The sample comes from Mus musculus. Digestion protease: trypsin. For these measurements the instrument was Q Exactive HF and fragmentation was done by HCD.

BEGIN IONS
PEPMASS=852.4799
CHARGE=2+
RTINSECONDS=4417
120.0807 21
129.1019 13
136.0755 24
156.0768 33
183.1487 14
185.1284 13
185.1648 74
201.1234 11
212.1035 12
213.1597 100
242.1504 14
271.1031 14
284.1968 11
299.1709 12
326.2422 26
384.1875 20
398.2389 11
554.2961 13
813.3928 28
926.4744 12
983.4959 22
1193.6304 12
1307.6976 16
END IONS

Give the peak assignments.
y(1) (156.0768) | y(2) (271.1031) | y(3) (384.1875) | y(5) (554.2961) | y(7) (813.3928) | y(8) (926.4744) | y(9) (983.4959) | y(11) (1193.6304) | b(2) (213.1597) | b(3) (326.2422) | a(2) (185.1648) | int LA (185.1284) | int GGP (212.1035) | int LAG (242.1504) | int VLA (284.1968) | int QAV (299.1709)

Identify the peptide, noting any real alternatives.
LVLAGGPLGIMQAVLDH
Chance of being right: 0.99

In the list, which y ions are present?
y1, y2, y3, y5, y7, y8, y9 and y11.

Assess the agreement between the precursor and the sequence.
theoretical_mz=852.4793; error=+0.7 ppm.

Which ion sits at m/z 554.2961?
m/z: 554.2961 | Ion: y(5) | Description: the last 5 residues (AVLDH), charge 1+